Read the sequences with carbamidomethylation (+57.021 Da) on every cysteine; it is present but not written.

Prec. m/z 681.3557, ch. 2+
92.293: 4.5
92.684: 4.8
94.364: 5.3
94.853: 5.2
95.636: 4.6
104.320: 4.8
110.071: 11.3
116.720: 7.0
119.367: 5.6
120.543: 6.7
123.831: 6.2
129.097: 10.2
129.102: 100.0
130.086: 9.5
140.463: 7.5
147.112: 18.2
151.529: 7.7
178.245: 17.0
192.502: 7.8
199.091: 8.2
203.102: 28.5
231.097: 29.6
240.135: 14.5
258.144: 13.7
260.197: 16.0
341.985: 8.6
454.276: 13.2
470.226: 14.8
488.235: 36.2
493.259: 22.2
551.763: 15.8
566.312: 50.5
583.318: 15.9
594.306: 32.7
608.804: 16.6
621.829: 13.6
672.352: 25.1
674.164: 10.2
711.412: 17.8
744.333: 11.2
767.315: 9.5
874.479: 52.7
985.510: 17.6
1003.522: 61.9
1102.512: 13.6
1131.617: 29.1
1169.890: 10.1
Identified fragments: y1-H2O 129.102, y8 1003.522, y7 874.479, y9 2+ 566.312, b4 488.235, b2 231.097, y9 1131.617, a2 203.102, parent-H2O 2+ 672.352, y8-H2O 2+ 493.259, y1 147.112, y6 711.412, y8-H2O 985.510, y2 260.197, y5 583.318, b9 2+ 551.763, b4-H2O 470.226, internal-EK-H2O 240.135, internal-EK 258.144, y10-H2O 2+ 621.829, b9 1102.512, y4 454.276, imm. H 110.071, y1-NH3 130.086
Suggested sequence: TEKEYKEGHIK
P(correct): 0.99
Mods: none
Calculated mass: 1360.6987 Da
Share of listed intensity explained: 75%
Backbone bonds with an ion: 8 of 10
Measured neutral mass: 1360.697 Da
Residues the ladder does not order: T1-E2, G8-H9

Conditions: The origin of the sample is Prevotella intermedia ATCC 25611 = DSM 20706. Sample conditions: strain: ATCC 25611; medium: brain-heart infusion and tryptic soy broth with hemin, vitamin K and cysteine; time: 24 h growth. Digestion was done with trypsin. Spectrometer: Orbitrap Fusion Lumos.